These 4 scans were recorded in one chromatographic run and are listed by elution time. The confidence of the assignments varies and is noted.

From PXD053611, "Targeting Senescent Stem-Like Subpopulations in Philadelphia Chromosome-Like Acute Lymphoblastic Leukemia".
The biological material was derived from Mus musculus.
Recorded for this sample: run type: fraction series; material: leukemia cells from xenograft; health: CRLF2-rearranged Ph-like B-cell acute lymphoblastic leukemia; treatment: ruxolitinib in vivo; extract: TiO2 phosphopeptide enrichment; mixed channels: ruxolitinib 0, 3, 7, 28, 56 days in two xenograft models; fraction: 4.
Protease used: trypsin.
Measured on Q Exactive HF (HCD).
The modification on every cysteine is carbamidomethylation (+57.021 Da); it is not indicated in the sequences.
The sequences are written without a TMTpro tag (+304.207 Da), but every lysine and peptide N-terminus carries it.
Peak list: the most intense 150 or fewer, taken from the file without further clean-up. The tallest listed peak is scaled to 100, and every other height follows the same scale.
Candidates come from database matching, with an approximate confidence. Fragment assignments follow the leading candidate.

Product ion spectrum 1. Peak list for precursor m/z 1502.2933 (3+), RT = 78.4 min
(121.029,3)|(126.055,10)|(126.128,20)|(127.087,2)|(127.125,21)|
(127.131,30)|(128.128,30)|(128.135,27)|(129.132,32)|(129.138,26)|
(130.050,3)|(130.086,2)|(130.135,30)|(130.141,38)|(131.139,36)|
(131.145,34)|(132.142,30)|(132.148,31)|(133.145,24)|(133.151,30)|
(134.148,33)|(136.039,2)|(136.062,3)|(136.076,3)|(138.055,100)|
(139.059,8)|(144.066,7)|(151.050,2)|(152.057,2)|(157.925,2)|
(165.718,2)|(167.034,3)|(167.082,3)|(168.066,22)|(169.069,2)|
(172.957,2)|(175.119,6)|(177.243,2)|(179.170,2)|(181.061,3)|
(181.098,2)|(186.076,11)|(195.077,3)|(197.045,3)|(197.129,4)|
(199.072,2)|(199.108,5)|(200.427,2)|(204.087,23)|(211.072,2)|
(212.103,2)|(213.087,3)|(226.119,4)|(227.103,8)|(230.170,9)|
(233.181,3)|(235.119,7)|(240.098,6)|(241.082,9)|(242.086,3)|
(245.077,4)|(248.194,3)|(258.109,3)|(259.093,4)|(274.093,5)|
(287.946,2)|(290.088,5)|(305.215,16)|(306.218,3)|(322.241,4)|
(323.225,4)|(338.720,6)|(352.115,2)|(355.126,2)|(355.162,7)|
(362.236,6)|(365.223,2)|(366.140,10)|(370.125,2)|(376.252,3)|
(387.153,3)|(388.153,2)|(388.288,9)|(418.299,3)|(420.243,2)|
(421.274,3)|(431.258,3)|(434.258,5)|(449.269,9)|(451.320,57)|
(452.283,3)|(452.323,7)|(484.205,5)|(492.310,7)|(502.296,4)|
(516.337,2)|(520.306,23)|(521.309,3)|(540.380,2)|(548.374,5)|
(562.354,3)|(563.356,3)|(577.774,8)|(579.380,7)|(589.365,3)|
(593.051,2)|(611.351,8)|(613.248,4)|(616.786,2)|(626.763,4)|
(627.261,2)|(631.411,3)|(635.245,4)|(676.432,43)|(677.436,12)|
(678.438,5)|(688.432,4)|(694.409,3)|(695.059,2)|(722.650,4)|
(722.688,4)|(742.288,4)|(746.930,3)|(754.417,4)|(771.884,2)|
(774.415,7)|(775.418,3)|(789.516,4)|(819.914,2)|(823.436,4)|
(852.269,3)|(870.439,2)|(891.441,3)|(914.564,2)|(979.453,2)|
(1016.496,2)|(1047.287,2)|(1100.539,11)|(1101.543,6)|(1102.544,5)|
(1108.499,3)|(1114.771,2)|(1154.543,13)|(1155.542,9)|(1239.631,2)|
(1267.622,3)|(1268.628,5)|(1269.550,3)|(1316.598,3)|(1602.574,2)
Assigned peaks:
- 126.128: reporter
- 127.125: reporter
- 127.131: reporter
- 128.128: reporter
- 128.135: reporter
- 129.132: reporter
- 129.138: reporter
- 130.135: reporter
- 130.141: reporter
- 131.139: reporter
- 131.145: reporter
- 132.142: reporter
- 132.148: reporter
- 133.145: reporter
- 133.151: reporter
- 134.148: reporter
- 136.076: imm Y
- 305.215: whole tag
- 306.218: whole tag isotope
- 355.162: int. PEQ
- 362.236: b1
- 387.153: int. EQE
- 421.274: a2
- 431.258: b2-H2O
- 449.269: b2
- 451.320: y1
- 452.323: y1 isotope
- 484.205: int. PEQE
- 492.310: a3
- 502.296: b3-H2O
- 520.306: b3
- 521.309: b3 isotope
- 577.774: b9-H3PO4^2
- 611.351: y2
- 613.248: int. PEQEE
- 626.763: b9^2
- 627.261: b9^2 isotope
- 742.288: int. PEQEEE
- 754.417: b5
- 774.415: y3
- 775.418: y3 isotope
- 823.436: b6-H3PO4
- 1100.539: y6
- 1101.543: y6 isotope
- 1102.544: y6 2nd isotope
- 1154.543: b9-H3PO4
- 1155.542: b9-H3PO4 isotope
- 1267.622: b10-H3PO4
- 1268.628: b10-H3PO4 isotope
Proposed peptides:
1. GSAPHS(+79.97)ESDIPEQEEEILGS(+79.97)DDDEQEDPNDYCK picked at isotope +2 (prob. 60%)
2. GSAPHSES(+79.97)DIPEQEEEILGS(+79.97)DDDEQEDPNDYCK picked at isotope +2 (prob. 25%)
Too few site-determining ions to place the modification firmly.
Measured neutral mass: 4503.858 Da (M+2 peak)

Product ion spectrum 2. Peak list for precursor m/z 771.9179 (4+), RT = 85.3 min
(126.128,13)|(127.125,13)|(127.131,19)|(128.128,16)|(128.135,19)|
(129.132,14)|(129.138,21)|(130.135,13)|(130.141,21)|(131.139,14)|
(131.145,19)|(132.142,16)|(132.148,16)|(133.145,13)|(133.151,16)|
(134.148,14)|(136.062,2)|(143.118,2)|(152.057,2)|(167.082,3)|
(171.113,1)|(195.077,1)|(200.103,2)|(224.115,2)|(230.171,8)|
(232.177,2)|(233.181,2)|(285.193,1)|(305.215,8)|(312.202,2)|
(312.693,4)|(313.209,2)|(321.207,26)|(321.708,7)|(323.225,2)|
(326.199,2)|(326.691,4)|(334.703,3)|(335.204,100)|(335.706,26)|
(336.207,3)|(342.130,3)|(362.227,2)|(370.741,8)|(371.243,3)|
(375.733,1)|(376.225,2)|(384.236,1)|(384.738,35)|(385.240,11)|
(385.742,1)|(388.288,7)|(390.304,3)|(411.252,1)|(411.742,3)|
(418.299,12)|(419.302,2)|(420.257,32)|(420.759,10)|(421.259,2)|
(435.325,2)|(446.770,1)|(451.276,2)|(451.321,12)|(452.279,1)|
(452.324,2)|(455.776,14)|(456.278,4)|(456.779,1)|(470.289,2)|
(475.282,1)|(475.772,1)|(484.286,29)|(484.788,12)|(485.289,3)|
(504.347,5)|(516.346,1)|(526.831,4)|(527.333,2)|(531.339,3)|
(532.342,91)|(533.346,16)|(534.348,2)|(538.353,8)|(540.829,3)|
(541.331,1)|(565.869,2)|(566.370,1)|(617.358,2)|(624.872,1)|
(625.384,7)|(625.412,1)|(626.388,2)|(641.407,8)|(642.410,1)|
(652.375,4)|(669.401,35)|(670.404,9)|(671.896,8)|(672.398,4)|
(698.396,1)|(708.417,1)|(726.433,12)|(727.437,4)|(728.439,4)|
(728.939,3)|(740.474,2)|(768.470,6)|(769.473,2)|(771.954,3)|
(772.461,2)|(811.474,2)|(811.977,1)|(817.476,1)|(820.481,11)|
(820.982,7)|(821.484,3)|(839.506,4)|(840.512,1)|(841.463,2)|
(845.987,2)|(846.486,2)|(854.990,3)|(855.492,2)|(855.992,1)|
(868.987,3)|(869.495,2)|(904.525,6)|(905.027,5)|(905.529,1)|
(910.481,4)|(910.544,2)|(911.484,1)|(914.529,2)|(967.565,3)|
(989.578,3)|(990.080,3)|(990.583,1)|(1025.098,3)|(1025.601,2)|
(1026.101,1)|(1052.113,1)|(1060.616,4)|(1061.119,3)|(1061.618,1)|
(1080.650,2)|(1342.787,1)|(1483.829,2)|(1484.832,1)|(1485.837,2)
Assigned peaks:
- 126.128: reporter
- 127.125: reporter
- 127.131: reporter
- 128.128: reporter
- 128.135: reporter
- 129.132: reporter
- 129.138: reporter
- 130.135: reporter
- 130.141: reporter
- 131.139: reporter
- 131.145: reporter
- 132.142: reporter
- 132.148: reporter
- 133.145: reporter
- 133.151: reporter
- 134.148: reporter
- 143.118: int. VA-CO
- 171.113: int. VA
- 200.103: int. AAG
- 305.215: whole tag
- 326.199: b3-H2O^2
- 326.691: b3-NH3^2
- 335.204: b3^2
- 335.706: b3^2 isotope
- 336.207: b3^2 2nd isotope
- 375.733: b4-H2O^2
- 376.225: b4-NH3^2
- 384.738: b4^2
- 385.240: b4^2 isotope
- 385.742: b4^2 2nd isotope
- 390.304: a1
- 411.252: b5-H2O^2
- 411.742: b5-NH3^2
- 418.299: b1
- 419.302: b1 isotope
- 420.257: b5^2
- 420.759: b5^2 isotope
- 421.259: b5^2 2nd isotope
- 446.770: b6-H2O^2
- 451.321: y1
- 452.324: y1 isotope
- 455.776: b6^2
- 456.278: b6^2 isotope
- 456.779: b6^2 2nd isotope
- 475.282: b7-H2O^2
- 475.772: b7-NH3^2
- 484.286: b7^2
- 484.788: b7^2 isotope
- 485.289: b7^2 2nd isotope
- 504.347: a2
- 532.342: b2
- 533.346: b2 isotope
- 534.348: b2 2nd isotope
- 538.353: y2
- 540.829: b8^2
- 541.331: b8^2 isotope
- 624.872: b10-H3PO4^2
- 625.384: y3
- 626.388: y3 isotope
- 641.407: a3
- 642.410: a3 isotope
- 652.375: b3-NH3
- 669.401: b3
- 670.404: b3 isotope
- 671.896: y7-H3PO4^2
- 672.398: y7-H3PO4^2 isotope
- 708.417: y4-H2O
- 726.433: y4
- 727.437: y4 isotope
- 728.439: y8-H3PO4^2
- 728.939: y8-H3PO4^2 isotope
- 740.474: a4
- 768.470: b4
- 769.473: b4 isotope
- 820.481: y10-H3PO4^2
- 820.982: y10-H3PO4^2 isotope
- 821.484: y10-H3PO4^2 2nd isotope
- 839.506: b5
- 840.512: b5 isotope
- 841.463: y5
- 910.481: y6-H3PO4
- 910.544: b6
- 911.484: y6-H3PO4 isotope
- 967.565: b7
- 1080.650: b8
- 1342.787: y7-H3PO4
Proposed peptides:
1. LNHVAAGLVS(+79.97)PSLKS(+79.97)DTSSK picked at isotope +1 (prob. 99%)
Bonds covered: 13 of 19
Measured neutral mass: 3083.642 Da (M+1 peak)
Stretches of unproven order: V9-S15

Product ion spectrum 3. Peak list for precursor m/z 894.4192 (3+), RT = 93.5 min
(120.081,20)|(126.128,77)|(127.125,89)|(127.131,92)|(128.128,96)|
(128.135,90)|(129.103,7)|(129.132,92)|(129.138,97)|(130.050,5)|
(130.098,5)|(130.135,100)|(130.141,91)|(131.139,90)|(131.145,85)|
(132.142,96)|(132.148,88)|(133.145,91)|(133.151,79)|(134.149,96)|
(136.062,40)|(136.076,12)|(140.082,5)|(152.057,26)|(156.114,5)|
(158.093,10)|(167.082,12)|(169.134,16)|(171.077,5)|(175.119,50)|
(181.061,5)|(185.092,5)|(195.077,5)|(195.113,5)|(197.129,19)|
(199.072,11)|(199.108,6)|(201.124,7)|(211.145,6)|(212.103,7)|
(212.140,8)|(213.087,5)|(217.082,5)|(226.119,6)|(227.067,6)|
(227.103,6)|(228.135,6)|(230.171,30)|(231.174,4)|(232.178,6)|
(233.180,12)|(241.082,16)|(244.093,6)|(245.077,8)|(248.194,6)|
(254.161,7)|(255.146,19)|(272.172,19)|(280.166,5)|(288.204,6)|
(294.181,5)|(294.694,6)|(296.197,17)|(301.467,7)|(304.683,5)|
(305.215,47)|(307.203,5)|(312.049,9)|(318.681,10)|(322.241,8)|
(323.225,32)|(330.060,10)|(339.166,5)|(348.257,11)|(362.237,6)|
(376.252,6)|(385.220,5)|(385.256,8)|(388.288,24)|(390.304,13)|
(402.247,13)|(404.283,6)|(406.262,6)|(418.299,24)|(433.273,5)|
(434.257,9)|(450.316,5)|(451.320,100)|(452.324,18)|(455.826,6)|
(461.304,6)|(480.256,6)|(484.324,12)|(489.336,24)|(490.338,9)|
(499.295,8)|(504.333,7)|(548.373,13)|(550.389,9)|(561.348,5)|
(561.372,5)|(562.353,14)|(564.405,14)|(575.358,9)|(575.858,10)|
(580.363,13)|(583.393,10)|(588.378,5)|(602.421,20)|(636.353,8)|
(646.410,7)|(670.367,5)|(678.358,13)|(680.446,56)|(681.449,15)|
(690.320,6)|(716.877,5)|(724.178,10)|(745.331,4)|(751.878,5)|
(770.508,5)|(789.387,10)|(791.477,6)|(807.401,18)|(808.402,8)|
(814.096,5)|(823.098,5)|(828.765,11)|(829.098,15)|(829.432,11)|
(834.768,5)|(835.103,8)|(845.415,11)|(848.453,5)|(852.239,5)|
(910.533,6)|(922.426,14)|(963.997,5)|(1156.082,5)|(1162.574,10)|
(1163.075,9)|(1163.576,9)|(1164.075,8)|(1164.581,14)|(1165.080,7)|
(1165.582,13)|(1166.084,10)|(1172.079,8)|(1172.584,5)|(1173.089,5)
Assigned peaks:
- 120.081: imm F
- 126.128: reporter
- 127.125: reporter
- 127.131: reporter
- 128.128: reporter
- 128.135: reporter
- 129.132: reporter
- 129.138: reporter
- 130.135: reporter
- 130.141: reporter
- 131.139: reporter
- 131.145: reporter
- 132.142: reporter
- 132.148: reporter
- 133.145: reporter
- 133.151: reporter
- 134.149: reporter
- 158.093: y1-NH3
- 175.119: y1
- 288.204: y2
- 305.215: whole tag
- 385.220: y3-NH3
- 390.304: a1
- 402.247: y3
- 418.299: b1
- 489.336: b2
- 490.338: b2 isotope
- 575.358: b9-H3PO4^2
- 575.858: b9-H3PO4^2 isotope
- 602.421: b3
- 678.358: y5
- 770.508: b5
- 789.387: y6-H2O
- 807.401: y6
- 808.402: y6 isotope
- 922.426: y7
Proposed peptides:
1. IALPAPRGS(+79.97)GTAS(+79.97)DDEFENLR picked at isotope +1 (prob. 70%)
2. IALPAPRGS(+79.97)GT(+79.97)ASDDEFENLR picked at isotope +1 (prob. 25%)
Too few site-determining ions to place the modification firmly.
Measured neutral mass: 2680.236 Da (M+1 peak)

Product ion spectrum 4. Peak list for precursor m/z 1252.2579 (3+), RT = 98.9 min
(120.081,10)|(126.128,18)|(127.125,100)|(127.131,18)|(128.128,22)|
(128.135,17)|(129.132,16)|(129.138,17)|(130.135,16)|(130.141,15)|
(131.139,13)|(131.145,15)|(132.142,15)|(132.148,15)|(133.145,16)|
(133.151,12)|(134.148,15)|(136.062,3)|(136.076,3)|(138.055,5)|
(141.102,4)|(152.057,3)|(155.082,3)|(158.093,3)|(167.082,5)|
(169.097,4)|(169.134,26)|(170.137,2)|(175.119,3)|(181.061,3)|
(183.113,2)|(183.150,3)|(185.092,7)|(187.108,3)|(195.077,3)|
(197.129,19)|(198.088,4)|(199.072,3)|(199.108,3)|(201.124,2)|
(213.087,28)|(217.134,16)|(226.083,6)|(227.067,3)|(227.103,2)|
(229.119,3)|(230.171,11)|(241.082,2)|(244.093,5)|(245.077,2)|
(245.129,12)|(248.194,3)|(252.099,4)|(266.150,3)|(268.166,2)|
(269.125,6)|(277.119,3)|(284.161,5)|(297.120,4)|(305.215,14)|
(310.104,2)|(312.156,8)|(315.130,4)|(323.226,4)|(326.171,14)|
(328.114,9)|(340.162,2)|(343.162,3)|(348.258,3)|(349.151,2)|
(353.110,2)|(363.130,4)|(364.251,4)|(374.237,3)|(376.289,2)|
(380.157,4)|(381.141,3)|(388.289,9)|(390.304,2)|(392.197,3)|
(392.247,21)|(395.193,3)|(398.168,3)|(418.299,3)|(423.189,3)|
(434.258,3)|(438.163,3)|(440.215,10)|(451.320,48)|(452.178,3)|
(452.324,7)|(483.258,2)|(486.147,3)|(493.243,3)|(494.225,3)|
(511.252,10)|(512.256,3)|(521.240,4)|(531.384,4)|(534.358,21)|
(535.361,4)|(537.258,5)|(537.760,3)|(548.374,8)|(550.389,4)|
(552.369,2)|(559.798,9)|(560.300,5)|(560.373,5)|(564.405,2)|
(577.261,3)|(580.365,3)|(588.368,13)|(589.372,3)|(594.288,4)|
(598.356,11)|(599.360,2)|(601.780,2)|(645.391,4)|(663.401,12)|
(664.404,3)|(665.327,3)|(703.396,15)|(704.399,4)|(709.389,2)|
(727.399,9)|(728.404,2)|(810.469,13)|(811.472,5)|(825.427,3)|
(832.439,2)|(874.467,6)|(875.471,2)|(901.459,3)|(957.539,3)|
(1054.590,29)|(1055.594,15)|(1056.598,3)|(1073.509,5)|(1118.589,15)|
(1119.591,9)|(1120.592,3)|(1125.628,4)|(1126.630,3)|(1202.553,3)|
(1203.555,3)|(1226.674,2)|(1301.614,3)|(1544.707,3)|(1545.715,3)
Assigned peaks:
- 120.081: imm F
- 126.128: reporter
- 127.125: reporter
- 127.131: reporter
- 128.128: reporter
- 128.135: reporter
- 129.132: reporter
- 129.138: reporter
- 130.135: reporter
- 130.141: reporter
- 131.139: reporter
- 131.145: reporter
- 132.142: reporter
- 132.148: reporter
- 133.145: reporter
- 133.151: reporter
- 134.148: reporter
- 297.120: int. ENA-H2O
- 305.215: whole tag
- 312.156: int. PVD
- 315.130: int. ENA
- 326.171: int. PVE
- 328.114: int. DPD
- 343.162: int. VQD
- 364.251: a1
- 392.197: int. PFF
- 392.247: b1
- 440.215: int. VQDP
- 451.320: y1
- 452.324: y1 isotope
- 511.252: int. PVENA
- 512.256: int. PVENA isotope
- 521.240: int. PFFE
- 534.358: y2-CH4SO
- 535.361: y2-CH4SO isotope
- 559.798: y6^2
- 560.300: y6^2 isotope
- 560.373: a3
- 588.368: b3
- 589.372: b3 isotope
- 598.356: y2
- 599.360: y2 isotope
- 663.401: y3-CH4SO
- 664.404: y3-CH4SO isotope
- 703.396: b4
- 704.399: b4 isotope
- 709.389: y3-H2O
- 727.399: y3
- 728.404: y3 isotope
- 810.469: y4-CH4SO
- 811.472: y4-CH4SO isotope
- 832.439: b5
- 874.467: y4
- 875.471: y4 isotope
- 901.459: b6-H3PO4
- 957.539: y5-CH4SO
- 1054.590: y6-CH4SO
- 1055.594: y6-CH4SO isotope
- 1056.598: y6-CH4SO 2nd isotope
- 1073.509: b8-H3PO4
- 1118.589: y6
- 1119.591: y6 isotope
- 1120.592: y6 2nd isotope
- 1125.628: y7-CH4SO
- 1126.630: y7-CH4SO isotope
- 1202.553: b9-H3PO4
- 1203.555: b9-H3PO4 isotope
- 1226.674: y8-CH4SO
- 1301.614: b10-H3PO4
- 1544.707: b12-H3PO4
- 1545.715: b12-H3PO4 isotope
Proposed peptides:
1. SPVDES(+79.97)GDEVQDPDVPVENATAPFFEM(+15.99)K picked at isotope +1 (prob. 98%)
Bonds covered: 9 of 27
Measured neutral mass: 3753.752 Da (M+1 peak)
Stretches of unproven order: P2-V3, S6-A22, P23-F24